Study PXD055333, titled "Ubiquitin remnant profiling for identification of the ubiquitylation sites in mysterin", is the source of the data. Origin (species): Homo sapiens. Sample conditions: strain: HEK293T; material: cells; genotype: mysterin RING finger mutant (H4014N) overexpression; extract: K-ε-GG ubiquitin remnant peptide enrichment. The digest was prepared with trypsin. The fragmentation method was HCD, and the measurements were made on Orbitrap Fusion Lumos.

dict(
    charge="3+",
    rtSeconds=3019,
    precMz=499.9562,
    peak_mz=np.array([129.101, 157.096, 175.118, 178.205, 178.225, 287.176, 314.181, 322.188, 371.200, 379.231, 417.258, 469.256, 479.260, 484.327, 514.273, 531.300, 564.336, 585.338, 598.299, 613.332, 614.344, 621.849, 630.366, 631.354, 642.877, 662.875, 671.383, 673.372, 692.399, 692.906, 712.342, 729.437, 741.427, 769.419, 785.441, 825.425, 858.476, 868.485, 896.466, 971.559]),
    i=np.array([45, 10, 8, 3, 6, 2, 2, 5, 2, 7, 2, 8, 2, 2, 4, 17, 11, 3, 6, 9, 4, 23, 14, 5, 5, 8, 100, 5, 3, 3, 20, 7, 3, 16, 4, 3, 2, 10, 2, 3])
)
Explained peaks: a2 = 129.10, b2 = 157.10, y1 = 175.12, y2 = 417.26, y3-NH3 = 514.27, y3 = 531.30, y8 2+ = 564.34, y4-NH3 = 613.33, y9 2+ = 621.85, y4 = 630.37, y10-NH3 2+ = 662.88, y10 2+ = 671.38, y5 = 729.44, a7 = 741.43, b7 = 769.42, y6 = 858.48, b8 = 868.49, y7 = 971.56
Possible sequences:
1. GVVDRLEVVNK[GG]R - 0.99
Elemental formula: C63H112N22O20
Precursor error: +3.0 ppm
Backbone bonds with an ion: 10 of 11
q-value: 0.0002
Protein's organism: Homo sapiens
Residues the ladder does not order: G1-V2